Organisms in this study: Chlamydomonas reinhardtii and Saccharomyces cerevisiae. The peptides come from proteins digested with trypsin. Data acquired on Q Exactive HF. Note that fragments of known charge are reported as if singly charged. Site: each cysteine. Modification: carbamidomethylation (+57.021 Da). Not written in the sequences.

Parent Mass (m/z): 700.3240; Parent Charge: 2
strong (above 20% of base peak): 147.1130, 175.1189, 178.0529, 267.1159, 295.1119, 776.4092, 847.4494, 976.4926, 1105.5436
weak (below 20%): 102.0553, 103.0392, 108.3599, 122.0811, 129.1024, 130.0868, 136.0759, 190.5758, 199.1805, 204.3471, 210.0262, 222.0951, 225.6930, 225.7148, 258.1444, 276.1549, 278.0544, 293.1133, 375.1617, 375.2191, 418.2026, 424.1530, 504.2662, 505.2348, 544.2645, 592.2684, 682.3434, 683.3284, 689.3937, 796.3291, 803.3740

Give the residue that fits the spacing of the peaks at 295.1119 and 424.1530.
The difference is 129.0411, which corresponds to glutamate (E), residue mass 129.0426.

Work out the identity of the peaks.
y1 +K at 147.11, y2 +E at 276.15, y3 +V at 375.22, y4 +E at 504.27, y6 +GK at 689.39, y7 +S at 776.41, y8 +A at 847.45, y9 +E at 976.49, y10 +E at 1105.54, b2 +MY at 295.11, b3 +E at 424.15, y1-H2O at 129.10, y1-NH3 at 130.09, y2-H2O at 258.14, y10-H2O 2+ at 544.26, a2 at 267.12, int(YE) at 293.11, imm(E) at 102.06, imm(Y) at 136.08

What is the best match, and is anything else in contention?
MYEEASGKEVEK
Assignment confidence: very strong
Other contenders: none

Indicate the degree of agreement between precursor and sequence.
Against the calculated m/z of 700.3241, the error is -0.2 ppm.

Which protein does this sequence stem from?
26S proteasome regulatory subunit RPN2 (RPN2, P32565, Saccharomyces cerevisiae), residues 787 to 798.